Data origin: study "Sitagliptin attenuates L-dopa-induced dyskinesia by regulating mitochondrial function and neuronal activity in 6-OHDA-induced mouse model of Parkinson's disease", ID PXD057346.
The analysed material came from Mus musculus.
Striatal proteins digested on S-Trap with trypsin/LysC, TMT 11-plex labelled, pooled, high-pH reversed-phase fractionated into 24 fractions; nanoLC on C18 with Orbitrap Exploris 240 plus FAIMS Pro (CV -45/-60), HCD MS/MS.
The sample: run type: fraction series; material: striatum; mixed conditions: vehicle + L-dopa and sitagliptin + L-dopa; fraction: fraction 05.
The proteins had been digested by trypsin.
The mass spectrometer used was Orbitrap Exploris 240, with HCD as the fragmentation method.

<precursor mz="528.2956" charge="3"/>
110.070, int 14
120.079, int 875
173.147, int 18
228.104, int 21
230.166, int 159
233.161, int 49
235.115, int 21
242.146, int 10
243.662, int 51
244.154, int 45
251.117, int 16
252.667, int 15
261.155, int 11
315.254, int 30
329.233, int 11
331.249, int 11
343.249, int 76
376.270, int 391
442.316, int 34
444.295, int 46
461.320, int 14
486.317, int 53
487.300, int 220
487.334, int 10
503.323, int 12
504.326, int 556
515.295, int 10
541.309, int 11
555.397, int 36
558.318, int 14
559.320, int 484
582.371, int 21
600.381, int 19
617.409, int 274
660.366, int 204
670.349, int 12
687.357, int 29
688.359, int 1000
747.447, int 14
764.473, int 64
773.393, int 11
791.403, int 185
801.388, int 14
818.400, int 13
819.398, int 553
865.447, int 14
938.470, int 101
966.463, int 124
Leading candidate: [TMT6plex]-LTDEMFLQK[TMT6plex] (near certain, 99%)
Elemental formula: C66[13C]8H121N13[15N]2O20S | Calculated monoisotopic mass: 1581.8842 Da | Backbone bonds with an ion: 8 of 8 | Taxon: Mus musculus | Observed mass: 1581.865 Da | Residues whose order the peaks leave open: none
Fragment matches: 120.079 -> immonium F | 230.166 -> tag ion | 233.161 -> internal FL-CO | 242.146 -> internal LQ | 244.154 -> y2-NH3++ | 252.667 -> y2++ | 261.155 -> internal FL | 315.254 -> a1 | 343.249 -> b1 | 376.270 -> y1 | 444.295 -> b2 | 486.317 -> y2-H2O | 487.300 -> y2-NH3 | 504.326 -> y2 | 541.309 -> b3-H2O | 559.320 -> b3 | 600.381 -> y3-NH3 | 617.409 -> y3 | 660.366 -> a4 | 670.349 -> b4-H2O | 688.359 -> b4 | 747.447 -> y4-NH3 | 764.473 -> y4 | 791.403 -> a5 | 801.388 -> b5-H2O | 819.398 -> b5 | 938.470 -> a6 | 966.463 -> b6